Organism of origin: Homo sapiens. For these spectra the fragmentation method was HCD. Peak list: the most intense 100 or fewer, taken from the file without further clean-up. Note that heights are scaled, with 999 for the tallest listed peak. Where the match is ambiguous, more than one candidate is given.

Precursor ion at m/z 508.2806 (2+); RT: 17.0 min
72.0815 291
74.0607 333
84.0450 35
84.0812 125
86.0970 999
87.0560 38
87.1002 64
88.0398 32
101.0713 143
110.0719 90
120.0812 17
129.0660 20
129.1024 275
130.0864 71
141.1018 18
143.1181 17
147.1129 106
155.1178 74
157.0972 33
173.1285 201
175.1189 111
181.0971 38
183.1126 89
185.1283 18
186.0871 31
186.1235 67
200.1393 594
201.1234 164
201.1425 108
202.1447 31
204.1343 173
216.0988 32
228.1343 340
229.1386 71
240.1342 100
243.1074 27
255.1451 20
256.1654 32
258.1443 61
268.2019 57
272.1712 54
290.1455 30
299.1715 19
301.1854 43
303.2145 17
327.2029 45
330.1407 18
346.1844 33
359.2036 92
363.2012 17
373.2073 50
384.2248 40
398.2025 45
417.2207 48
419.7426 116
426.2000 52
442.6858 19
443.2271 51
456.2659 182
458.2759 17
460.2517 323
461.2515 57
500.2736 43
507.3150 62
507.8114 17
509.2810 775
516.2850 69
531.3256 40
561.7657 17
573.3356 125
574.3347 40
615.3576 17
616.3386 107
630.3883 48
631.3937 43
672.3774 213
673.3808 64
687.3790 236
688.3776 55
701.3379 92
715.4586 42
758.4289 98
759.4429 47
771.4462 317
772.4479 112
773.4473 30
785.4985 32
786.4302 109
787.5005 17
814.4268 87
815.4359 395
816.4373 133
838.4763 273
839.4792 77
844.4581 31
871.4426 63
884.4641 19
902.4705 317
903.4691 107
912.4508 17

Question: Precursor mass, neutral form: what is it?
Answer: M = (m/z − 1.00728) × 2 = 1014.547 Da.

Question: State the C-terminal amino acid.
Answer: Arginine, R.

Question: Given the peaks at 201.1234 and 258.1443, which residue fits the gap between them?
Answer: gap=57.0209; residue=glycine (G); residue mass=57.0215

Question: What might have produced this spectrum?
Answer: LSGANLTSPR
ID confidence: high, 99%
Other possibilities: nothing close

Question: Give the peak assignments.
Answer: 86.0970 -> imm. L/I, 815.4359 -> y8, 74.0607 -> imm. T, 460.2517 -> y4, 902.4705 -> y9, 687.3790 -> y6, 173.1285 -> a2, 201.1234 -> b2, 816.4373 -> y8+i, 573.3356 -> y5, 175.1189 -> y1, 903.4691 -> y9+i, 240.1342 -> b3-H2O, 359.2036 -> y3, 183.1126 -> b2-H2O, 87.1002 -> imm. L/I+i, 258.1443 -> b3, 461.2515 -> y4+i, 688.3776 -> y6+i, 272.1712 -> y2, 426.2000 -> b5-NH3, 443.2271 -> b5, 574.3347 -> y5+i, 87.0560 -> imm. N, 216.0988 -> internal SGA, 243.1074 -> internal GAN, 255.1451 -> y2-NH3, 299.1715 -> internal ANL, 884.4641 -> y9-H2O, 330.1407 -> internal SGAN

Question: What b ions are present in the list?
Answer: b2, b3 and b5.